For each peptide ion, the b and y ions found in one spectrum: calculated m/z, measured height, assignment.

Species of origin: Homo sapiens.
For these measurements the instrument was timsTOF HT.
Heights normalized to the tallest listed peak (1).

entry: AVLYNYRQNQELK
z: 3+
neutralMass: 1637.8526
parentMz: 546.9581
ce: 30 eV
ions:
- [260.197, 0.63, "y2+"]
- [389.239, 0.28, "y3+"]
- [447.260, 0.32, "b4+"]
- [517.298, 0.18, "y4+"]
- [596.807, 1.00, "y9++"]
- [678.339, 0.82, "y10++"]
- [734.881, 0.93, "y11++"]
- [759.400, 0.16, "y6+"]
- [784.415, 0.41, "y12++"]
- [915.501, 0.23, "y7+"]
- [1078.564, 0.13, "y8+"]

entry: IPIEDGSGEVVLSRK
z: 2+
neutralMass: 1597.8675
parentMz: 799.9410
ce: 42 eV
ions:
- [303.214, 0.23, "y2+"]
- [324.228, 0.24, "b3+"]
- [390.246, 0.47, "y3+"]
- [453.271, 0.40, "b4+"]
- [503.330, 1.00, "y4+"]
- [568.298, 0.91, "b5+"]
- [602.398, 0.42, "y5+"]
- [625.319, 0.38, "b6+"]
- [701.467, 0.45, "y6+"]
- [712.351, 0.24, "b7+"]
- [887.531, 0.41, "y8+"]
- [898.415, 0.26, "b9+"]
- [974.563, 0.23, "y9+"]
- [997.484, 0.38, "b10+"]
- [1031.584, 0.50, "y10+"]
- [1096.552, 0.28, "b11+"]
- [1146.611, 0.47, "y11+"]
- [1275.654, 0.27, "y12+"]
- [1388.738, 0.33, "y13+"]

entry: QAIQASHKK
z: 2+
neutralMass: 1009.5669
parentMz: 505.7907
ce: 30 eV
ions:
- [275.208, 0.32, "y2+"]
- [412.267, 0.74, "y3+"]
- [499.299, 0.32, "y4+"]
- [570.336, 0.74, "y5+"]
- [698.394, 1.00, "y6+"]
- [736.374, 0.23, "b7+"]
- [811.478, 0.25, "y7+"]
- [882.516, 0.15, "y8+"]

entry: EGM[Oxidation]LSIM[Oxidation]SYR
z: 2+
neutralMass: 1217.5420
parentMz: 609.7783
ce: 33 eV
ions:
- [334.107, 0.67, "b3+"]
- [338.182, 0.66, "y2+"]
- [572.250, 0.57, "y4+"]
- [685.334, 1.00, "y5+"]
- [772.366, 0.77, "y6+"]
- [885.450, 0.76, "y7+"]
- [1089.507, 0.51, "y9+"]